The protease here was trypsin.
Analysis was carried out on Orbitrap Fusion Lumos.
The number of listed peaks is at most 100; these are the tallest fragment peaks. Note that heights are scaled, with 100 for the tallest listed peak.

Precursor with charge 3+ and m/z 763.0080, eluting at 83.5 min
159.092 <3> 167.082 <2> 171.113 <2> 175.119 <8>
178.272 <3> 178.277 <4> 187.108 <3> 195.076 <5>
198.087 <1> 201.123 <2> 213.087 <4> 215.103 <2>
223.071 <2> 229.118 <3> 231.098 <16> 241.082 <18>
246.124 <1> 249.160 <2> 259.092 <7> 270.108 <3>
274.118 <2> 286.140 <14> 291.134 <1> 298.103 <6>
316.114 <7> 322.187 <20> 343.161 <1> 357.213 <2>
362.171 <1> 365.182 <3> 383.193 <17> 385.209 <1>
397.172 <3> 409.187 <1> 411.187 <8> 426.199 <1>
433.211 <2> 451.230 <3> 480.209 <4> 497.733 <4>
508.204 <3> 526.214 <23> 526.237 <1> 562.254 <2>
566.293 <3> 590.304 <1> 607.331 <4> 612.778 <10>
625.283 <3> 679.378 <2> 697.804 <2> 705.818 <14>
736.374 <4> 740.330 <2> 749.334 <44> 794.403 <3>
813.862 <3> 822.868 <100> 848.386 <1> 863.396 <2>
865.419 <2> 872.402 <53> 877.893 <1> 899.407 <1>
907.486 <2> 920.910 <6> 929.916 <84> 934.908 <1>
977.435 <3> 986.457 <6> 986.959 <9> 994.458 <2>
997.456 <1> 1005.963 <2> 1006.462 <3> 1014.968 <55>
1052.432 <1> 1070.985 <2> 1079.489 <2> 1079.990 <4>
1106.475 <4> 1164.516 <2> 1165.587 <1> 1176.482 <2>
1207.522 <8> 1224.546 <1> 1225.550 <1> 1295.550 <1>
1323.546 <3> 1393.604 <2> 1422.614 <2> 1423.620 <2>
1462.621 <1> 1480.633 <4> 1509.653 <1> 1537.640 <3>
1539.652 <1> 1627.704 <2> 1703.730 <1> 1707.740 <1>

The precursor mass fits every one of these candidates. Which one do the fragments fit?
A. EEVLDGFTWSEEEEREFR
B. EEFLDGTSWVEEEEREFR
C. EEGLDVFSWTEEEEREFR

Pick C, EEGLDVFSWTEEEEREFR. b and y ions matched in the spectrum: 17 for A, 15 for B and 24 for C.

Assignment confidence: 99%
Fragment matches: 159.092 immonium W; 171.113 internal GL; 175.119 y(1); 187.108 internal DV-CO; 201.123 internal LD-CO; 215.103 internal DV; 229.118 internal LD; 231.098 a(2); 241.082 b(2)-H2O; 246.124 internal SW-CO; 259.092 b(2); 274.118 internal SW; 286.140 internal GLD; 298.103 b(3)-H2O; 316.114 b(3); 322.187 y(2); 362.171 internal DVF; 385.209 internal GLDV; 411.187 b(4)-H2O; 433.211 y(6) 2+; 451.230 y(3); 497.733 y(7) 2+; 526.214 b(5)-H2O; 562.254 y(8) 2+; 590.304 y(4)-NH3; 607.331 y(4); 612.778 y(9) 2+; 625.283 b(6)-H2O; 705.818 y(10) 2+; 736.374 y(5); 740.330 y(11)-H2O 2+; 749.334 y(11) 2+; 813.862 y(12)-H2O 2+; 822.868 y(12) 2+; 848.386 y(6)-NH3; 863.396 y(13)-H2O 2+; 865.419 y(6); 872.402 y(13) 2+; 920.910 y(14)-H2O 2+; 929.916 y(14) 2+; 977.435 y(7)-NH3; 986.457 y(15) 2+; 986.959 y(15) 2+ isotope; 994.458 y(7); 1005.963 y(16)-H2O 2+; 1006.462 y(16)-NH3 2+; 1014.968 y(16) 2+; 1070.985 y(17)-NH3 2+; 1079.489 y(17) 2+; 1079.990 y(17) 2+ isotope; 1106.475 y(8)-NH3; 1164.516 b(10); 1207.522 y(9)-NH3; 1224.546 y(9); 1225.550 y(9) isotope; 1393.604 y(10)-NH3; 1422.614 b(12); 1423.620 b(12) isotope; 1480.633 y(11)-NH3; 1627.704 y(12)-NH3